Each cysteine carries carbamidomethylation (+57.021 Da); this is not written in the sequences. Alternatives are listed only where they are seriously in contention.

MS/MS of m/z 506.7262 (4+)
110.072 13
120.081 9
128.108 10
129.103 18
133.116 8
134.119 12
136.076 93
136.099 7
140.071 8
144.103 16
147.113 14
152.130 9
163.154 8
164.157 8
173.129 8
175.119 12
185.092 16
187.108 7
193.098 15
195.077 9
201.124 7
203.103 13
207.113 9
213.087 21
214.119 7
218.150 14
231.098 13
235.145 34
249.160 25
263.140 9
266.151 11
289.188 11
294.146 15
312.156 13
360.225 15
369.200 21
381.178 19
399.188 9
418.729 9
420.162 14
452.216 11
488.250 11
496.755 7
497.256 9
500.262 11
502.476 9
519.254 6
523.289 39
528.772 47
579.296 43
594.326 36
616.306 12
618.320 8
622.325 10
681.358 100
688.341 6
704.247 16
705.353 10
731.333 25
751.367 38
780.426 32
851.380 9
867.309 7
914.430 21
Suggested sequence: AYHDCGYTGYVRPDHGR
Estimated confidence: very likely, 90%
Elemental formula: C87H122N28O27S
Calculated mass: 2022.8755 Da
Bond coverage: 7 of 16
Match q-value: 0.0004
Measured neutral mass: 2022.876 Da
Identified fragments: y1+ = 175.119; y3+ = 369.200; y7++ = 418.729; y8++ = 500.262; y9++ = 528.772; y10++ = 579.296; b6+ = 704.247; b7+ = 867.309; a2+ = 207.113; p-NH3++++ = 502.476; H immonium = 110.072; Y immonium = 136.076
Probably mixed in: ETVSAYAAAK, 2+, precursor 505.76. Ions: y1+ = 147.113; y2+ = 218.150; b2+ = 231.098; y3+ = 289.188; y4+ = 360.225; y5+ = 523.289; y6+ = 594.326; y7+ = 681.358; y8+ = 780.426

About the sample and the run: Conditions of this sample: organism: mouse cecal microbiota; treatment: 100% U-13C glucose labelling; medium: deoxygenated M9 medium with 0.3 g/L sodium thioglycolate; setting: anaerobic incubation. The peptides result from digestion with trypsin. These are HCD spectra acquired on Orbitrap Fusion Lumos.